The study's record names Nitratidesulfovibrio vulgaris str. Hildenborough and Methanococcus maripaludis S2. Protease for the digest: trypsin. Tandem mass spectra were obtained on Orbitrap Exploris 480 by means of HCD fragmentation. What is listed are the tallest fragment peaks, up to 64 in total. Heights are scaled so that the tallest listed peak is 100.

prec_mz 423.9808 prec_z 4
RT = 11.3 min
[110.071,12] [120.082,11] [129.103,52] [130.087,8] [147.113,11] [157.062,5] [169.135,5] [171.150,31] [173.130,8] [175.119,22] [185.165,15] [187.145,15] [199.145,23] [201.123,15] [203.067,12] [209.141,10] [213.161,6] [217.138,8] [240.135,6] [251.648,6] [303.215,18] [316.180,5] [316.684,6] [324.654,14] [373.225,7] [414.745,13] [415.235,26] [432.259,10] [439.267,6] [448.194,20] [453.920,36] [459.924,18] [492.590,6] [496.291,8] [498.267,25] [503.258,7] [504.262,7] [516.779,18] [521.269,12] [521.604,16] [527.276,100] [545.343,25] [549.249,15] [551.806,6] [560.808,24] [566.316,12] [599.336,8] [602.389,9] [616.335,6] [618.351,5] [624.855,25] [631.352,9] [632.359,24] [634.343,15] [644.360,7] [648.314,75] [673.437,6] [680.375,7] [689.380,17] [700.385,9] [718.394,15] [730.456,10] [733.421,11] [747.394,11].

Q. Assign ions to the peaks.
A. y1 +R (175.12), y2 +K (303.22), y3 +E (432.26), y4 +L (545.34), y5 +K (673.44), y6 +G (730.46), y7 2+ +F (439.27), y8 2+ +N (496.29), y9 2+ +E (560.81), y10 2+ +K (624.86), y11 2+ +E (689.38), y11 3+ (459.92), y12 3+ +D (498.27), y13 3+ +S (527.28), b2 +IS (201.12), y3-NH3 (415.24), y9-H2O 2+ (551.81), y10-NH3 2+ (616.34), y11-H2O 2+ (680.38), a2 (173.13), imm. F (120.08)

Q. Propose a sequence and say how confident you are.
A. ISDEKENFGKLEKR
Confidence: 99%

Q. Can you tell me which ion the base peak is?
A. The signal at m/z 527.276 is annotated y13 3+: the last 13 residues (SDEKENFGKLEKR), charge 3+.

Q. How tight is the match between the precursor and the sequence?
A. Theory gives m/z 423.9783; the error is then +5.8 ppm.